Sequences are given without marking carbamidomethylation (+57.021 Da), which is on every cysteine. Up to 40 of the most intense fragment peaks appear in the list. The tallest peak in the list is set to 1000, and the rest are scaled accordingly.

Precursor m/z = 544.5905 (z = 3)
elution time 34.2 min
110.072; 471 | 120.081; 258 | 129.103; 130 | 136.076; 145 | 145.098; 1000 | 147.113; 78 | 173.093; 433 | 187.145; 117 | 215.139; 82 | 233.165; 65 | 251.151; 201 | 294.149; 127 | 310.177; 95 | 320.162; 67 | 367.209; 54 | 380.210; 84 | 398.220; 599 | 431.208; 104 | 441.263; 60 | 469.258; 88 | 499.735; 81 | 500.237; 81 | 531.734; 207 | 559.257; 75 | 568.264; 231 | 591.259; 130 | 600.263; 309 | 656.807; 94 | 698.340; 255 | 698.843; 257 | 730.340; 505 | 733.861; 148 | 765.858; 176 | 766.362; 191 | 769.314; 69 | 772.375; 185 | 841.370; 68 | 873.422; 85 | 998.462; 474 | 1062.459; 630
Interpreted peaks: 147.11 y1 | 294.15 y2 | 431.21 y3 | 1062.46 y8 | 531.73 y8^2 | 600.26 y9^2 | 656.81 y10^2 | 730.34 y11^2 | 765.86 y12^2 | 173.09 b2 | 320.16 b3 | 129.10 y1-H2O | 367.21 y3-CH4SO | 998.46 y8-CH4SO | 499.74 y8-CH4SO^2 | 568.26 y9-CH4SO^2 | 591.26 y9-H2O^2 | 698.34 y11-CH4SO^2 | 733.86 y12-CH4SO^2 | 145.10 a2 | 251.15 int LH | 398.22 int FLH | 469.26 int AFLH | 769.31 int PEEFEH | 110.07 immonium H | 120.08 immonium F | 500.24 y8-CH4SO^2 iso1 | 698.84 y11-CH4SO^2 iso1 | 766.36 y12^2 iso1
Peptide: TAFLHPEEFEHM[Oxidation]K
Probability: 99%
Cleavages seen: 8 of 12
Protein: Reticulocalbin-1 (RCN1, Q15293)
Position in protein: 192-204
Species: Homo sapiens
Precursor neutral mass: 1630.750 Da

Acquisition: Organism: Homo sapiens. Which fragmentation method? HCD.